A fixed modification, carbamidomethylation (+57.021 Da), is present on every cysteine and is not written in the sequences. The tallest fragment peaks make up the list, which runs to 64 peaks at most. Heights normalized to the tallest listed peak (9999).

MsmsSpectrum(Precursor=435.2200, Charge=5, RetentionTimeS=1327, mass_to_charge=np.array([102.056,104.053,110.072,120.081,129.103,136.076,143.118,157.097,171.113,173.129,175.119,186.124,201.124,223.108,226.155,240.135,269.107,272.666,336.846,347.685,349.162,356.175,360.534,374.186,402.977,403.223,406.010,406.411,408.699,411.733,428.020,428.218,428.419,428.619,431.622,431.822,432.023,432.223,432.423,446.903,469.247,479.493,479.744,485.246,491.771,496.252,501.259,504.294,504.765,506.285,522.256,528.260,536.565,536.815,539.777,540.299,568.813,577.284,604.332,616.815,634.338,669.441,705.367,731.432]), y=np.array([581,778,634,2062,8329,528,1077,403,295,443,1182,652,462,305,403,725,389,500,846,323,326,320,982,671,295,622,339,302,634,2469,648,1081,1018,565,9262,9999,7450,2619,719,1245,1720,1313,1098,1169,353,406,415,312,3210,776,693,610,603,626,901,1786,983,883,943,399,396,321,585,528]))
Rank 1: EKGKFEDMAKADKARYER
Assignment confidence: 90%
Precursor mass error: -7.2 ppm
Matched intensity: 63%
Bond coverage: 11 of 17
Species: Homo sapiens
Neutral mass: 2171.064 Da
Order not shown by the fragments: E1-K4, A14-E17
Peak identities: precursor-NH3^5+ at 431.822; precursor-H2O^5+ at 431.622; precursor-NH3^5+ iso1 at 432.023; y8^2+ at 504.765; precursor-NH3^5+ iso2 at 432.223; y6^2+ at 411.733; imm. F at 120.081; y7^2+ at 469.247; y11^3+ at 446.903; y1 at 175.119; y12^3+ at 485.246; y9^2+ at 568.813; y10^2+ at 604.332; y14^3+ at 577.284; y8^3+ at 336.846; imm. M at 104.053; b2-H2O at 240.135; precursor-NH3^5+ iso3 at 432.423; internal-KG at 186.124; b7-H2O^2+ at 408.699; y10^3+ at 403.223; y13^3+ at 528.260; a1 at 102.056; imm. Y at 136.076; y8-NH3^2+ at 496.252; y5^2+ at 347.685

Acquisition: The material is from Homo sapiens. Sample conditions: strain: K562; material: cytoplasmic fraction; extract: total protein; method: nanoLC-MS/MS Q Exactive Plus, data-dependent; fraction: unfractionated. The proteins had been digested by trypsin. Frag. method: HCD.